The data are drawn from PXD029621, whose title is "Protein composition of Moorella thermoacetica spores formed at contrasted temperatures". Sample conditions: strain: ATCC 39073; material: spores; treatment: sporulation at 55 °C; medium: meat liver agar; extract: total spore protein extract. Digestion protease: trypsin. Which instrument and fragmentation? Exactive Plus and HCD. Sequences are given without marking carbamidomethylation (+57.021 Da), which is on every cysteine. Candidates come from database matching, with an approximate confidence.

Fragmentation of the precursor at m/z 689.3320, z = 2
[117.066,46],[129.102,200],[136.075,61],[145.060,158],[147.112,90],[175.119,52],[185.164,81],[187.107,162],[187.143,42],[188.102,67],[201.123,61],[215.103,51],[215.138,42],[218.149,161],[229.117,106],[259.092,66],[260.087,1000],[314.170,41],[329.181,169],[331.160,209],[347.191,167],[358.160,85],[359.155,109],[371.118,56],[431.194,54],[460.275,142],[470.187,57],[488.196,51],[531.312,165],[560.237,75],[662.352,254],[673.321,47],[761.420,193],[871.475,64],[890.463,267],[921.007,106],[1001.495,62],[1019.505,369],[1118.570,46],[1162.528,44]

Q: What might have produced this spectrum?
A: SGDVEEVMAIEAK, probability 0.99

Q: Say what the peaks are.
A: a2 = 117.07, y1-H2O = 129.10, b2 = 145.06, y1 = 147.11, int(DV-CO) = 187.11, y2-NH3 = 201.12, int(DV) = 215.10, y2 = 218.15, int(VE) = 229.12, int(EE) = 259.09, b3 = 260.09, int(AIE) = 314.17, y3-H2O = 329.18, a4 = 331.16, y3 = 347.19, int(VEE) = 358.16, b4 = 359.16, int(EVMA) = 431.19, y4 = 460.28, b5-H2O = 470.19, b5 = 488.20, y5 = 531.31, y6 = 662.35, y7 = 761.42, y8 = 890.46, y9-H2O = 1001.50, y9 = 1019.51, y10 = 1118.57

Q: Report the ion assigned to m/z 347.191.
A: The identity of the m/z 347.191 peak is y3: the last 3 residues (EAK), charge 1+.

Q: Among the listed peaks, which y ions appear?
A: y1, y2, y3, y4, y5, y6, y7, y8, y9 and y10.

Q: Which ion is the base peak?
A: The ion observed at m/z 260.087 is b3. It represents the first 3 residues (SGD), charge 1+.

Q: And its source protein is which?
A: glucose-6-phosphate isomerase (Moth_0508, Q2RL51), residues 125 to 137; the same sequence is also encoded elsewhere (other genes: 1).